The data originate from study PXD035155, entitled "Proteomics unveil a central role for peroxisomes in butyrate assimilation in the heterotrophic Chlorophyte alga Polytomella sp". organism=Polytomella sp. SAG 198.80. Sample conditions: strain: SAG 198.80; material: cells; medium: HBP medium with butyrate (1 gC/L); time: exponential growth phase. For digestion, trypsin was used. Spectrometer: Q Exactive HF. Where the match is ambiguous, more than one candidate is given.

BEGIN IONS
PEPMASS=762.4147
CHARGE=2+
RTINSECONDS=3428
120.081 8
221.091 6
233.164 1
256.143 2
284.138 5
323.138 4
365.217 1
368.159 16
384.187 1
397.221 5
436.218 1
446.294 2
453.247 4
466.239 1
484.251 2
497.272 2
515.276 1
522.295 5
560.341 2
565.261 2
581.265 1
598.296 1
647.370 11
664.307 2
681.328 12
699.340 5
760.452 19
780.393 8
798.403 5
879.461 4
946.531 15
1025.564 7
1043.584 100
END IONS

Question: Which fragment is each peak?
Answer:
| m/z | ion |
|---|---|
| 446.294 | y4 |
| 560.341 | y5 |
| 647.370 | y6 |
| 760.452 | y7 |
| 946.531 | y8 |
| 1043.584 | y9 |
| 522.295 | y9 2+ |
| 221.091 | b2 |
| 368.159 | b3 |
| 1025.564 | y9-H2O |
| 256.143 | int. PW-CO |
| 284.138 | int. PW |
| 397.221 | int. IPW |
| 484.251 | int. PWLS |
| 598.296 | int. PWLSN |
| 699.340 | int. PWLSNT |
| 120.081 | imm(F) |

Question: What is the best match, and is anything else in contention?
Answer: {"YGFIPWLSNTVVK": "99%"}

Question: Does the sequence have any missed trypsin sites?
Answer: None were missed.

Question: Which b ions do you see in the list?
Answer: b2 and b3.